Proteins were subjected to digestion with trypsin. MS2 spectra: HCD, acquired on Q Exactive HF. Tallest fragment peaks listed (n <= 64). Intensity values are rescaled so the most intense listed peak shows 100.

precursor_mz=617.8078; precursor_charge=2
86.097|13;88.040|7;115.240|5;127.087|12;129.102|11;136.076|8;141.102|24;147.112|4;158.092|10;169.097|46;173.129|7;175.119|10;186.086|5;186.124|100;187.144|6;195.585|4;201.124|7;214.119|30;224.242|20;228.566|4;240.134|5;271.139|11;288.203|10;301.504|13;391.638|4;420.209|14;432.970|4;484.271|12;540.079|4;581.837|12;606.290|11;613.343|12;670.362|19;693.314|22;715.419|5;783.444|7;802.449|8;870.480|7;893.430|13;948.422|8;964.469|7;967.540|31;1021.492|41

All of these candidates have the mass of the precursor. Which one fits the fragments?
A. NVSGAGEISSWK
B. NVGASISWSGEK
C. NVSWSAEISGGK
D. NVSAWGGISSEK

NVGASISWSGEK, option B. Matched ions (b and y): 3 for A, 9 for B, 3 for C and 3 for D.

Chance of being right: 99%
Peak assignments: 147.112: y(1) | 420.209: y(4) | 606.290: y(5) | 693.314: y(6) | 893.430: y(8) | 964.469: y(9) | 1021.492: y(10) | 214.119: b(2) | 271.139: b(3) | 129.102: y(1)-18 | 186.124: a(2) | 173.129: internal SI-28 | 201.124: internal SI | 86.097: imm L/I